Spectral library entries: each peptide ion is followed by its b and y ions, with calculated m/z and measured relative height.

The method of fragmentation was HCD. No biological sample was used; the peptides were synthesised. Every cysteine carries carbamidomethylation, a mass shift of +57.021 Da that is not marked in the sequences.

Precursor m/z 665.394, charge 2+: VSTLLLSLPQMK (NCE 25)
MZ=147.113|INT=4 "y1"
MZ=187.108|INT=6 "b2"
MZ=278.153|INT=5 "y2"
MZ=288.155|INT=7 "b3"
MZ=401.239|INT=15 "b4"
MZ=406.212|INT=1 "y3"
MZ=465.278|INT=3 "y8++"
MZ=503.265|INT=82 "y4"
MZ=514.324|INT=24 "b5"
MZ=572.344|INT=4 "y10++"
MZ=616.349|INT=29 "y5"
MZ=627.408|INT=11 "b6"
MZ=703.381|INT=92 "y6"
MZ=714.440|INT=4 "b7"
MZ=816.465|INT=100 "y7"
MZ=827.524|INT=4 "b8"
MZ=929.549|INT=61 "y8"
MZ=1042.633|INT=13 "y9"
MZ=1143.681|INT=8 "y10"
MZ=1230.713|INT=5 "y11"

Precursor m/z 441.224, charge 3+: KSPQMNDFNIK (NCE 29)
MZ=147.113|INT=44 "y1"
MZ=157.097|INT=7 "b3++"
MZ=216.134|INT=24 "b2"
MZ=221.126|INT=7 "b4++"
MZ=260.197|INT=33 "y2"
MZ=261.158|INT=2 "y4++"
MZ=313.187|INT=8 "b3"
MZ=374.240|INT=39 "y3"
MZ=441.246|INT=100 "b4"
MZ=521.308|INT=53 "y4"
MZ=553.769|INT=1 "y9++"
MZ=572.286|INT=14 "b5"
MZ=636.335|INT=82 "y5"
MZ=750.378|INT=60 "y6"
MZ=801.356|INT=2 "b7"
MZ=881.419|INT=14 "y7"

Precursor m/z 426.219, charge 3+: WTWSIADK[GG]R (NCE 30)
MZ=175.119|INT=12 "y1"
MZ=209.132|INT=3 "y2++"
MZ=266.646|INT=2 "y3++"
MZ=288.134|INT=28 "b2"
MZ=302.164|INT=8 "y4++"
MZ=358.706|INT=2 "y5++"
MZ=417.257|INT=64 "y2"
MZ=474.214|INT=3 "b3"
MZ=495.262|INT=2 "y7++"
MZ=532.284|INT=53 "y3"
MZ=561.246|INT=9 "b4"
MZ=603.321|INT=100 "y4"
MZ=716.405|INT=15 "y5"
MZ=803.437|INT=33 "y6"